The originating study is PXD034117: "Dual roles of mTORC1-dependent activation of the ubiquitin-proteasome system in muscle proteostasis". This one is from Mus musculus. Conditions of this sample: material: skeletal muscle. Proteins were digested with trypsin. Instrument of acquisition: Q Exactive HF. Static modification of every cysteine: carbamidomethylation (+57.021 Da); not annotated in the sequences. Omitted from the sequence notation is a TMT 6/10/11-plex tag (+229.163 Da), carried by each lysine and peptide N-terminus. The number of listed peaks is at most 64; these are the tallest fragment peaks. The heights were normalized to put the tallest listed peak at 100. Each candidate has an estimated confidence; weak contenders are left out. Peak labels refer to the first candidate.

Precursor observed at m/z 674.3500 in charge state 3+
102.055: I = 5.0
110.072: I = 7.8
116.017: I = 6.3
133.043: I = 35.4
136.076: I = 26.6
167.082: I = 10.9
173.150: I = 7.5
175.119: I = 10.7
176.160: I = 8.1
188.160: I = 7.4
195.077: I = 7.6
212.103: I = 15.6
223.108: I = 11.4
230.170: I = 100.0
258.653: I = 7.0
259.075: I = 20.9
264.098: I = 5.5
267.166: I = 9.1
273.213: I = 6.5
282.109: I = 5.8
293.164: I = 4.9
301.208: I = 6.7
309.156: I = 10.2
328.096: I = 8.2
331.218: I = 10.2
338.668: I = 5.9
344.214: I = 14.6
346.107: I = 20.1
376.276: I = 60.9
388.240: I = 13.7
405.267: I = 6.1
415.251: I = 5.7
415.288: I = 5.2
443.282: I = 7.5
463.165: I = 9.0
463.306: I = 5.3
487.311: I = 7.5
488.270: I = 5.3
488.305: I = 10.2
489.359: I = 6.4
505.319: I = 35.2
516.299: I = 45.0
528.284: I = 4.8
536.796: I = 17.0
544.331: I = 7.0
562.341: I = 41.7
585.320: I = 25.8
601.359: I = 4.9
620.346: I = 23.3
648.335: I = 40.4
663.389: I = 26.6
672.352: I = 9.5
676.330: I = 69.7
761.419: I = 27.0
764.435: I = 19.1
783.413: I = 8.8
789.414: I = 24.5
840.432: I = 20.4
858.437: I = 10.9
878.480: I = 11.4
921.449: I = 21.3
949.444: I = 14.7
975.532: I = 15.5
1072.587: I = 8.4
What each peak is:
* 102.055 = immonium E
* 133.043 = immonium C(cam)
* 212.103 = internal-PN
* 230.170 = tag ion
* 309.156 = internal-PPN
* 331.218 = b1
* 376.276 = y1
* 388.240 = b2
* 487.311 = y2-H2O
* 488.270 = y7++
* 488.305 = a3
* 505.319 = y2
* 516.299 = b3
* 528.284 = y8-NH3++
* 536.796 = y8++
* 544.331 = y3-H2O
* 562.341 = y3
* 648.335 = a4
* 663.389 = y4
* 676.330 = b4
* 761.419 = a5
* 764.435 = y5
* 789.414 = b5
* 878.480 = y6
* 921.449 = a6
* 949.444 = b6
* 975.532 = y7
* 1072.587 = y8
Possible peptides:
1) TGQCICPPNTTGEK 0.99
Chemical formula: C78[13C]8H143N21[15N]2O28S2; Theoretical neutral mass: 2020.0123 Da; Backbone bonds with an ion: 13 of 13; Source protein: Laminin subunit alpha-2 (Lama2, Q60675); Protein positions: 1023-1036; Order taken from the database: none